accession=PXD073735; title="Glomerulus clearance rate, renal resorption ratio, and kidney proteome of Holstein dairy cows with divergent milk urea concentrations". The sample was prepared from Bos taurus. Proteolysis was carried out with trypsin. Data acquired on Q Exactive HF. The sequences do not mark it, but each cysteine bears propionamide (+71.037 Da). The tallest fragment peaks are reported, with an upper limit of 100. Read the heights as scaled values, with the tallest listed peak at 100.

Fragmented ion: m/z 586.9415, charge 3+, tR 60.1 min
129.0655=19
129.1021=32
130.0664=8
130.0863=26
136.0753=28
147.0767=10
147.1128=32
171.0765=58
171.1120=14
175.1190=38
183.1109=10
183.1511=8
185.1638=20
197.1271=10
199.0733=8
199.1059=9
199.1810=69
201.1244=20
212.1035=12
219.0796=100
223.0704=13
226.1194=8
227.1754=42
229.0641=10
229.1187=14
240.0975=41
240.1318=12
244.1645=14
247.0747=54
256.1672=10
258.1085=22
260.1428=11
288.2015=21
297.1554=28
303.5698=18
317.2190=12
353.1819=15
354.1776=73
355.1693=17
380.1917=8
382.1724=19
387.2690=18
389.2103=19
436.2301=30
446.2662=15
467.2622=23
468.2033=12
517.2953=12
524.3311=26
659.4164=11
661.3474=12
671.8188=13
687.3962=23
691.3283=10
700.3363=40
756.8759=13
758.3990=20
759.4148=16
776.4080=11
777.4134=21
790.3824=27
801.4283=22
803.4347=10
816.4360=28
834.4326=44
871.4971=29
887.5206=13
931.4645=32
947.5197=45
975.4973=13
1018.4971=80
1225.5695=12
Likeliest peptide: DMLGGN[-17.0265]GISDEYHVIR
Confidence in the match: fair, 70%
Not ruled out: n/a
Identified fragments:
136.0753	imm. Y
175.1190	y1
219.0796	a2
229.0641	b2-H2O
247.0747	b2
288.2015	y2
387.2690	y3
524.3311	y4
671.8188	y12++
687.3962	y5
691.3283	y13-H2O++
700.3363	y13++
756.8759	y14++
816.4360	y6
931.4645	y7
1018.4971	y8